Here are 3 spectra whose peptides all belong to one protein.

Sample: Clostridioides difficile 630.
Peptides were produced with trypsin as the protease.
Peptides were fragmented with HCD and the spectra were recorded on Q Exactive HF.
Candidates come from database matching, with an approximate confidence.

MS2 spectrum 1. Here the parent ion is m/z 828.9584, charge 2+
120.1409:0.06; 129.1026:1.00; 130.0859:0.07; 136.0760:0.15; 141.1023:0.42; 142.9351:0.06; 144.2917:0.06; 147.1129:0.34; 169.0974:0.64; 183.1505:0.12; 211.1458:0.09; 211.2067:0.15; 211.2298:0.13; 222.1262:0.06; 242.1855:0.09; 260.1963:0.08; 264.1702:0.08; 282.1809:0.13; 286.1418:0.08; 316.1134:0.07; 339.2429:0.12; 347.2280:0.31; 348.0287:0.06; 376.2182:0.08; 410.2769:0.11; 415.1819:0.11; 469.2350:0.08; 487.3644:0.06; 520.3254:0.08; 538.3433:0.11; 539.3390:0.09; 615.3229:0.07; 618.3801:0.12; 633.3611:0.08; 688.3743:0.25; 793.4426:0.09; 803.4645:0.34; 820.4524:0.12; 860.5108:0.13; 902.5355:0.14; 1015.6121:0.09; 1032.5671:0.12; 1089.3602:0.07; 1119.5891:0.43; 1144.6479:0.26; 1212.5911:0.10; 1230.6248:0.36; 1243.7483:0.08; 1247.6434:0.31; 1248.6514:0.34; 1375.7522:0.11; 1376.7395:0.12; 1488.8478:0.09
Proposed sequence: APIKQSGDLEGTLSIK, probability 99%
Annotation: 129.1026 -> y1-18; 130.0859 -> y1-17; 141.1023 -> a2; 147.1129 -> y1; 169.0974 -> b2; 183.1505 -> int(PI-28); 211.1458 -> int(PI); 242.1855 -> y2-18; 260.1963 -> y2; 264.1702 -> b3-18; 282.1809 -> b3; 286.1418 -> int(GDL); 347.2280 -> y3; 410.2769 -> b4; 415.1819 -> int(GDLE); 520.3254 -> b5-18; 538.3433 -> b5; 615.3229 -> y12-18^2; 618.3801 -> y6; 688.3743 -> y13^2; 793.4426 -> y15^2; 820.4524 -> prec-17^2; 860.5108 -> y8; 1032.5671 -> y10; 1119.5891 -> y11; 1230.6248 -> y12-17; 1247.6434 -> y12; 1248.6514 -> y12 13C; 1375.7522 -> y13; 1488.8478 -> y14

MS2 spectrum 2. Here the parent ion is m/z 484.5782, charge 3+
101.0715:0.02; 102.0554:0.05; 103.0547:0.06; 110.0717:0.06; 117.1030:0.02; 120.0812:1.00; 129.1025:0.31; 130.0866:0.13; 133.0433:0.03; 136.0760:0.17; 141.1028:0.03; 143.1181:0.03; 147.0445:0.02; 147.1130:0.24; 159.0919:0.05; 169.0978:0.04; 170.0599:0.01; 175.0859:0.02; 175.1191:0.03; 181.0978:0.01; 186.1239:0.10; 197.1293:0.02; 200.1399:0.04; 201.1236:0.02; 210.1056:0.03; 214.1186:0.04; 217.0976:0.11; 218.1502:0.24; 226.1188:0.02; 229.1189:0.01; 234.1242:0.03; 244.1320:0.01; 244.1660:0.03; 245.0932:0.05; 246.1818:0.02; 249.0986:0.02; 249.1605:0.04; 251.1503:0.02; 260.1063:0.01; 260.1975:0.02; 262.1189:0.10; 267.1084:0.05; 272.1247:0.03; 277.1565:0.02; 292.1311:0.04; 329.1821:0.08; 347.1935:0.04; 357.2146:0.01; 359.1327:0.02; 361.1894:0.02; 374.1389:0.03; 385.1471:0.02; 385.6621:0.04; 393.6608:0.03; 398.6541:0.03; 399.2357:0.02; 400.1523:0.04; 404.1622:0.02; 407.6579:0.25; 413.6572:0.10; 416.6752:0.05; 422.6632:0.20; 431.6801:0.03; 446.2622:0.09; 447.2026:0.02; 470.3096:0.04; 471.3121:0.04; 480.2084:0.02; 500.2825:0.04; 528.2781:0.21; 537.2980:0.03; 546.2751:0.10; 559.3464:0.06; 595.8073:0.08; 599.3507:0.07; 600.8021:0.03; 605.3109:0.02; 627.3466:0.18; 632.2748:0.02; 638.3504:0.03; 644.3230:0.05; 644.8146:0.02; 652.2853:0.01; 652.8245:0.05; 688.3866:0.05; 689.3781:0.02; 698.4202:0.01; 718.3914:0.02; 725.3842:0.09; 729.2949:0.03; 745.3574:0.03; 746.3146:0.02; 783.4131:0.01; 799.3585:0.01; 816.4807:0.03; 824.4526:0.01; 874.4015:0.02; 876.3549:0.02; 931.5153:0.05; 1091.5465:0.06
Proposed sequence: FNVC[+57.0215]DKEIVEAK, probability 99%
Annotation: 102.0554 -> imm. E; 120.0812 -> imm. F; 129.1025 -> y1-18; 130.0866 -> y1-17; 133.0433 -> imm. C(cam); 147.1130 -> y1; 186.1239 -> int(NV-28); 200.1399 -> y2-18; 201.1236 -> y2-17; 214.1186 -> int(NV); 218.1502 -> y2; 229.1189 -> int(VE); 234.1242 -> a2; 244.1320 -> int(DK); 245.0932 -> b2-17; 260.1063 -> int(VC[+57.0215]); 262.1189 -> b2; 329.1821 -> y3-18; 347.1935 -> y3; 361.1894 -> b3; 404.1622 -> int(C[+57.0215]DK); 446.2622 -> y4; 447.2026 -> b7^2; 546.2751 -> y9^2; 559.3464 -> y5; 595.8073 -> y10^2; 644.3230 -> y11-17^2; 652.8245 -> y11^2; 688.3866 -> y6; 746.3146 -> b6-18; 816.4807 -> y7; 876.3549 -> b7-17; 931.5153 -> y8; 1091.5465 -> y9

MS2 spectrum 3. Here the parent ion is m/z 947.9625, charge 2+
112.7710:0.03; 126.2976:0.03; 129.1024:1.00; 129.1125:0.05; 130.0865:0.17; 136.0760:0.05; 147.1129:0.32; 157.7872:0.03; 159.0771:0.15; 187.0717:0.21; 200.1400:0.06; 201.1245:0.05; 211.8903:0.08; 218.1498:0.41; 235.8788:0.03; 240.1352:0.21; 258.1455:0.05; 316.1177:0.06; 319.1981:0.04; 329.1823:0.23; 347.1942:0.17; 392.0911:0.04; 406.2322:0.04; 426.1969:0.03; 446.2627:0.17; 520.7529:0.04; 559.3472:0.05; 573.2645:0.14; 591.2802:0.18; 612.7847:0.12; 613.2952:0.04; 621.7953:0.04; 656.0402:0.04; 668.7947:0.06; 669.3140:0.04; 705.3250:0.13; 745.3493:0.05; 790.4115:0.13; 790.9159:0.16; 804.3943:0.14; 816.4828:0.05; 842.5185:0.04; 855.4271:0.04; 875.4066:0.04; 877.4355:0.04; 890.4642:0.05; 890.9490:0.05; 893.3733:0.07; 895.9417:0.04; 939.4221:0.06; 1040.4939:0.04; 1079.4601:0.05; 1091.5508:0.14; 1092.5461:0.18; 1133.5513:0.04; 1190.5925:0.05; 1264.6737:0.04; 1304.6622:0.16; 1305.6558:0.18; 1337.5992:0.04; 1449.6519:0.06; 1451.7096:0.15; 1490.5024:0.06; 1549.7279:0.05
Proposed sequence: DAEKFNVC[+57.0215]DKEIVEAK, probability 99%
Annotation: 129.1024 -> y1-18; 130.0865 -> y1-17; 147.1129 -> y1; 159.0771 -> a2; 187.0717 -> b2; 200.1400 -> y2-18; 201.1245 -> y2-17; 218.1498 -> y2; 240.1352 -> int(EK-18); 258.1455 -> int(EK); 316.1177 -> b3; 329.1823 -> y3-18; 347.1942 -> y3; 426.1969 -> b4-18; 446.2627 -> y4; 559.3472 -> y5; 573.2645 -> b5-18; 591.2802 -> b5; 668.7947 -> b11^2; 705.3250 -> b6; 790.4115 -> y13^2; 790.9159 -> y13^2 13C; 804.3943 -> b7; 816.4828 -> y7; 890.4642 -> y15^2; 1079.4601 -> b9; 1091.5508 -> y9; 1092.5461 -> y9 13C; 1190.5925 -> y10; 1304.6622 -> y11; 1305.6558 -> y11 13C; 1449.6519 -> b12; 1451.7096 -> y12

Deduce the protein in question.
Phosphate propanoyltransferase (pduL, Q187N2).

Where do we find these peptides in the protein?
APIKQSGDLEGTLSIK (104-119), DAEKFNVCDKEIVEAK (146-161), FNVCDKEIVEAK (150-161).

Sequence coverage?
The coverage comes to 32 of 209 residues, or 15%.